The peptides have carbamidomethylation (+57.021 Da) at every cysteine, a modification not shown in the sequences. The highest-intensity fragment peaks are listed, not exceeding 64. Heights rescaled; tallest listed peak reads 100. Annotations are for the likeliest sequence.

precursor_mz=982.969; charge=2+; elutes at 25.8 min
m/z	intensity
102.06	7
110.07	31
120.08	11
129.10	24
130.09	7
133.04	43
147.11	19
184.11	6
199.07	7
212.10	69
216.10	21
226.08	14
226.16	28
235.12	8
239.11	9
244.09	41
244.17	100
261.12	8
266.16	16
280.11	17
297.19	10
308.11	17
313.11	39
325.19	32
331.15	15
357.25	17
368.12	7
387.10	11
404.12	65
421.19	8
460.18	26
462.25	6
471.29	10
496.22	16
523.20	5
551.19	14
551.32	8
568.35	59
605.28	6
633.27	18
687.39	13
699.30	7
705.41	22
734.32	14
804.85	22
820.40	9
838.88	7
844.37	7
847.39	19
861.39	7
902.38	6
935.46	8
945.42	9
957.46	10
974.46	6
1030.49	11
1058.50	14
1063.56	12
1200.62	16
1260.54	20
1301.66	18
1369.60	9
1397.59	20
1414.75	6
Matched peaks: 102.06: imm(E), 110.07: imm(H), 120.08: imm(F), 129.10: y1-H2O, 130.09: y1-NH3, 133.04: imm(C(cam)), 147.11: y1, 184.11: int(PN-CO), 212.10: int(PN), 216.10: a2, 226.08: b2-H2O, 226.16: y2-H2O, 235.12: int(HP), 239.11: int(TH), 244.09: b2, 244.17: y2, 266.16: int(HK), 280.11: int(CF-CO), 308.11: int(CF), 325.19: int(PNL), 357.25: y3, 368.12: int(DDH), 387.10: b3-NH3, 404.12: b3, 421.19: int(CFL), 462.25: int(HPNL), 471.29: y4, 496.22: int(HKDD), 523.20: a4, 551.19: b4, 551.32: y5-NH3, 568.35: y5, 699.30: b11++, 705.41: y6, 804.85: b13++, 861.39: b14++, 902.38: b7, 935.46: y8, 974.46: prec-NH3++, 1063.56: y9, 1200.62: y10, 1260.54: b10, 1301.66: y11, 1369.60: a11, 1397.59: b11, 1414.75: y12
Top candidate: NECFLTHKDDHPNLPK [0.99]
Modifications: only the fixed ones; Theoretical neutral mass: 1963.9210 Da; Explained intensity: 79%; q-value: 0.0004; Neutral mass: 1963.923 Da

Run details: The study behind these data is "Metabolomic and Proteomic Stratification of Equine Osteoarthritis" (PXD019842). The biological source of the sample is Equus caballus. Sample conditions: material: synovial fluid; extract: native (no depletion). Protease: trypsin. Spectrometer: Q Exactive.